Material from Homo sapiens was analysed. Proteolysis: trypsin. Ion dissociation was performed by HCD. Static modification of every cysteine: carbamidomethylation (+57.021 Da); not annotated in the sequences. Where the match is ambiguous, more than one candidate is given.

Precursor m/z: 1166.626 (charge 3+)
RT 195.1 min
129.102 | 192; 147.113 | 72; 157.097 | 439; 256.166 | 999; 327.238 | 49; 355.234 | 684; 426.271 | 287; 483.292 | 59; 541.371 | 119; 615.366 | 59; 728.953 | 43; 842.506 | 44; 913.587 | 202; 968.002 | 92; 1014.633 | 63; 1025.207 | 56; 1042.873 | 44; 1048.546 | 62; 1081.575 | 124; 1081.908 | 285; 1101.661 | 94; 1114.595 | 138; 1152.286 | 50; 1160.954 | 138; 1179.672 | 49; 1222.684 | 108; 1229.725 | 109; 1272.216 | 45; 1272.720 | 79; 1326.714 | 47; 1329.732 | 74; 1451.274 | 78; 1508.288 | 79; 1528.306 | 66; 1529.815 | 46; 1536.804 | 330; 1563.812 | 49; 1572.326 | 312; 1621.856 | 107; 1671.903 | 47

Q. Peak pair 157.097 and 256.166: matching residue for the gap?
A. A gap of 99.069 fits valine (V), residue mass 99.068.

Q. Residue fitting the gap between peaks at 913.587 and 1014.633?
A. The spacing of 101.046 matches threonine (T), whose residue mass is 101.048.

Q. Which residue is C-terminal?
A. The residue is lysine (K).

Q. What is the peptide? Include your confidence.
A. [Carbamyl]-IVVAGNNEDVSFSRPADLDLIQSTPFKPLALK
Match confidence: confident
Next best: none in contention

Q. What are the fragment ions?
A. 147.113 y1 +K, 541.371 y5, 913.587 y8 +PFK, 1014.633 y9 +T, 1101.661 y10 +S, 1229.725 y11 +Q, 615.366 y11²⁺, 842.506 y15²⁺, 1222.684 y22²⁺, 1272.216 y23²⁺ +V, 1329.732 y24²⁺ +D, 1451.274 y26²⁺ +NE, 1508.288 y27²⁺ +N, 1536.804 y28²⁺ +G, 1572.326 y29²⁺ +A, 1048.546 y29³⁺, 1621.856 y30²⁺ +V, 1081.575 y30³⁺, 1114.595 y31³⁺ +V, 157.097 b1 +[Carbamyl]-I, 256.166 b2 +V, 355.234 b3 +V, 426.271 b4 +A, 483.292 b5 +G, 1563.812 y29-NH3²⁺, 129.102 a1, 327.238 a3, 1160.954 precursor-NH3³⁺, 1081.908 y30³⁺ isotope, 1272.720 y23²⁺ isotope